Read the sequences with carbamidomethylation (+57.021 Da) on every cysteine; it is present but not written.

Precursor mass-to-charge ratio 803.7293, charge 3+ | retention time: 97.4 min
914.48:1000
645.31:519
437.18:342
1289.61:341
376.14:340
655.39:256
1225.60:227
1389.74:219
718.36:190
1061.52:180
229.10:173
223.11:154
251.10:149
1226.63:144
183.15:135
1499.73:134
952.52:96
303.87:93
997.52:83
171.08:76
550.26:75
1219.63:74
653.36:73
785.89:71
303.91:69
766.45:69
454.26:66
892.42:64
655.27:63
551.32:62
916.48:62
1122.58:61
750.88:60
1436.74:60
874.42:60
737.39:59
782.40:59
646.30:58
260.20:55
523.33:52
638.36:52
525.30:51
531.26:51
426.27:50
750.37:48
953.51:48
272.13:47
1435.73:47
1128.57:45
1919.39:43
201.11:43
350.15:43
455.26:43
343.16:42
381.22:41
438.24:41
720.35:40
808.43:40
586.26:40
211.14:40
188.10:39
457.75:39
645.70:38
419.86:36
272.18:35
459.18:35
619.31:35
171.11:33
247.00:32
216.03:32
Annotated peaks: 260.20 = y2 +IK, 718.36 = y6, 914.48 = y8 +PV, 457.75 = y8 2+, 1061.52 = y9 +M[Oxidation], 531.26 = y9 2+, 1289.61 = y11 +PM, 645.31 = y11 2+, 1499.73 = y13 +PL, 750.37 = y13 2+, 785.89 = y14 2+ +A, 251.10 = b2 +SY, 437.18 = b3 +W, 550.26 = b4 +L, 997.52 = y9-CH4SO, 720.35 = b6-H2O, 892.42 = b8-H2O, 223.11 = a2, 171.11 = internal VA, 183.15 = internal PL-CO, 201.11 = internal PM-CO, 211.14 = internal PL, 229.10 = internal PM, 376.14 = internal PMM[Oxidation], 459.18 = internal AEEE
Sequence: SYWLSTTAPLPMM[Oxidation]PVAEEEIK 99%
Mods: oxidation on M13; Monoisotopic mass: 2408.1644 Da; Error: +0.7 ppm; Explained intensity: 59%; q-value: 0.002; From protein: Collagen alpha-2(IV) chain (Col4a2, P08122); Location: 1559-1579; Observed mass: 2408.166 Da

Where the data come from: The sample was sourced from Mus musculus. Sample conditions: strain: C57BL/6J; genotype: wild type; material: peritoneum; site: distant wound; treatment: surface matrix labeling with NHS-biotin and distant injury; time: 24 hours post injury; extract: streptavidin pulldown of biotin-labeled matrix. Protease used: trypsin. These are HCD spectra acquired on Q Exactive HF.